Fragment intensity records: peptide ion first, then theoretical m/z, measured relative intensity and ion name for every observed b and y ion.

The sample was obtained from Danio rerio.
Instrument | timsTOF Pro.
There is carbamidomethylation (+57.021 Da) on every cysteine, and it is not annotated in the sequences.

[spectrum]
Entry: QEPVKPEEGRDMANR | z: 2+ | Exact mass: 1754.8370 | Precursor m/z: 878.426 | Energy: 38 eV
|m/z|Relative|annotation|
|:-:|:-:|:-:|
|360.199|37|y3|
|454.230|35|b4|
|491.239|100|y4|
|582.325|20|b5|
|937.463|57|b8|
|948.432|37|y8|
|1150.585|18|b10|
|1174.527|24|y10|
|1302.622|18|y11|

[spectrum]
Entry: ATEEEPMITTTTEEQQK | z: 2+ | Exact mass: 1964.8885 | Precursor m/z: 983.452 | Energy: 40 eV
|m/z|Relative|annotation|
|:-:|:-:|:-:|
|403.230|36|y3|
|431.177|100|b4|
|532.273|58|y4|
|560.220|35|b5|
|657.273|40|b6|
|661.315|56|y5|
|762.363|40|y6|
|901.397|18|b8|
|964.458|100|y8|
|1065.506|20|y9|
|1406.683|35|y12|

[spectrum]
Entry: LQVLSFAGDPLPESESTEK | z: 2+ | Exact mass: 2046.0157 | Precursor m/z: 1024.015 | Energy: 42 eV
|m/z|Relative|annotation|
|:-:|:-:|:-:|
|242.150|100|b2|
|276.155|34|y2|
|341.218|57|b3|
|377.203|83|y3|
|454.302|78|b4|
|464.235|27|y4|
|541.334|65|b5|
|593.278|24|y5|
|680.310|22|y6|
|688.403|43|b6|
|759.440|53|b7|
|809.352|45|y7|
|816.461|11|b8|
|906.405|49|y8|
|931.488|68|b9|
|1019.489|27|y9|
|1116.542|78|y10|
|1141.625|23|b11|
|1231.569|9|y11|
|1288.590|37|y12|
|1359.627|9|y13|
|1506.696|11|y14|
|1583.795|15|b15|
|1593.728|37|y15|

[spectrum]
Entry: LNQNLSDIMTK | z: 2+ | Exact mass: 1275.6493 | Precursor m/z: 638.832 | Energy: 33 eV
|m/z|Relative|annotation|
|:-:|:-:|:-:|
|356.193|58|b3|
|379.201|55|y3|
|470.236|57|b4|
|492.285|100|y4|
|583.320|11|b5|
|607.312|46|y5|
|694.344|29|y6|
|807.428|33|y7|
|921.471|48|y8|
|1049.530|12|y9|
|1163.573|12|y10|

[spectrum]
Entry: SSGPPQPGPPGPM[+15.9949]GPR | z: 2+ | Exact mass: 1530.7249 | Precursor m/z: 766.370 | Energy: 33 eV
|m/z|Relative|annotation|
|:-:|:-:|:-:|
|329.146|29|b4|
|329.193|55|y3|
|426.198|26|b5|
|554.257|100|b6|
|630.303|65|y6|
|651.310|45|b7|
|708.331|54|b8|
|727.356|54|y7|
|805.384|62|b9|
|824.408|42|y8|
|881.430|33|y9|
|978.483|86|y10|
|1106.541|12|y11|
|1203.594|24|y12|

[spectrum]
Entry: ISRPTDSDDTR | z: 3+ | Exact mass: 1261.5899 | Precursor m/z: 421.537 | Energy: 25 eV
|m/z|Relative|annotation|
|:-:|:-:|:-:|
|276.167|19|y2|
|357.224|16|b3|
|379.196|14|b7++|
|391.194|13|y3|
|453.694|16|y8++|
|506.221|15|y4|
|531.744|16|y9++|
|544.746|8|b10++|
|575.260|100|y10++|
|593.253|51|y5|
|670.352|7|b6|
|708.279|3|y6|
|809.327|14|y7|
|906.380|17|y8|

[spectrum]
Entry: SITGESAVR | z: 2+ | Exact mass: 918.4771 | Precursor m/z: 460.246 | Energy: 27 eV
|m/z|Relative|annotation|
|:-:|:-:|:-:|
|201.123|43|b2|
|302.171|20|b3|
|345.224|32|y3|
|432.257|44|y4|
|561.299|42|y5|
|575.267|10|b6|
|618.321|60|y6|
|719.368|100|y7|

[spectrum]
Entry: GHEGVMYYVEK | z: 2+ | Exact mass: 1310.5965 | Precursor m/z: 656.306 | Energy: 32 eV
|m/z|Relative|annotation|
|:-:|:-:|:-:|
|195.088|73|b2|
|276.155|66|y2|
|324.130|97|b3|
|375.224|43|y3|
|381.152|100|b4|
|480.220|37|b5|
|538.287|72|y4|
|611.261|83|b6|
|701.350|48|y5|
|774.324|40|b7|
|832.391|78|y6|
|931.459|14|y7|
|937.387|44|b8|
|988.481|64|y8|
|1036.456|25|b9|
|1117.523|74|y9|
|1165.498|67|b10|

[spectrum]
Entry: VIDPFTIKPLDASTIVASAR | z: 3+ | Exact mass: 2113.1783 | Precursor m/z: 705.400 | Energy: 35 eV
|m/z|Relative|annotation|
|:-:|:-:|:-:|
|328.187|83|b3|
|333.188|22|y3|
|404.225|29|y4|
|425.239|52|b4|
|457.771|11|b8++|
|495.764|95|y10++|
|503.294|100|y5|
|600.833|65|y12++|
|616.378|51|y6|
|664.880|53|y13++|
|673.356|57|b6|
|717.425|34|y7|
|721.422|63|y14++|
|771.946|45|y15++|
|786.440|33|b7|
|804.457|43|y8|
|845.480|43|y16++|
|875.495|23|y9|
|894.007|75|y17++|
|914.535|23|b8|
|951.520|54|y18++|
|1200.658|25|y12|

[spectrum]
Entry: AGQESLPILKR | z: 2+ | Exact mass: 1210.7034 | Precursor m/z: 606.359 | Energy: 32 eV
|m/z|Relative|annotation|
|:-:|:-:|:-:|
|257.124|14|b3|
|303.214|46|y2|
|386.167|32|b4|
|416.298|36|y3|
|473.199|17|b5|
|529.382|23|y4|
|586.283|19|b6|
|626.435|100|y5|
|683.336|19|b7|
|739.519|34|y6|
|826.551|87|y7|
|909.504|6|b9|
|955.594|54|y8|
|1083.652|27|y9|

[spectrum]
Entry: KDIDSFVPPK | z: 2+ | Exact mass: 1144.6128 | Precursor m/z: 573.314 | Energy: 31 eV
|m/z|Relative|annotation|
|:-:|:-:|:-:|
|244.129|29|b2|
|244.166|23|y2|
|341.218|100|y3|
|357.213|22|b3|
|440.287|22|y4|
|472.240|7|b4|
|587.355|10|y5|
|706.341|13|b6|
|789.414|9|y7|
|805.409|22|b7|
|902.462|9|b8|
|902.498|24|y8|
|1017.525|5|y9|

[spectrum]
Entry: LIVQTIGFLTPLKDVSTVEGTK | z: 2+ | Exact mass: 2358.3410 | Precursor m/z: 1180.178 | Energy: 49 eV
|m/z|Relative|annotation|
|:-:|:-:|:-:|
|305.182|77|y3|
|434.225|42|y4|
|454.302|46|b4|
|533.293|92|y5|
|555.350|62|b5|
|634.341|27|y6|
|668.434|35|b6|
|721.373|100|y7|
|725.456|42|b7|
|820.441|19|y8|
|872.524|40|b8|
|935.468|19|y9|
|985.608|44|b9|
|1086.656|71|b10|

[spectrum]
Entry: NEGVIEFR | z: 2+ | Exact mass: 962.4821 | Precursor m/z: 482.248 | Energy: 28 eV
|m/z|Relative|annotation|
|:-:|:-:|:-:|
|244.093|24|b2|
|301.114|26|b3|
|322.187|55|y2|
|400.183|21|b4|
|451.230|81|y3|
|564.314|100|y4|
|663.382|33|y5|
|720.404|89|y6|
|789.378|11|b7|
|849.446|9|y7|

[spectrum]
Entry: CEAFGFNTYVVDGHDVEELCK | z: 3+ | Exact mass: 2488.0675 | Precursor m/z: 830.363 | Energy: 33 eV
|m/z|Relative|annotation|
|:-:|:-:|:-:|
|290.081|48|b2|
|361.118|54|b3|
|420.228|88|y3|
|508.186|35|b4|
|549.270|40|y4|
|650.796|88|y11++|
|678.313|36|y5|
|777.381|9|y6|
|781.861|27|y13++|
|832.385|64|y14++|
|856.854|45|b15++|
|889.407|46|y15++|
|892.408|11|y7|
|927.367|100|b8|
|962.941|35|y16++|
|970.910|48|b17++|
|991.452|38|y17++|
|1029.467|53|y8|
|1064.986|9|y18++|
|1091.973|13|b19++|
|1100.504|41|y19++|
|1165.026|46|y20++|
|1201.515|55|y10|
|1399.652|9|y12|
|1663.763|9|y14|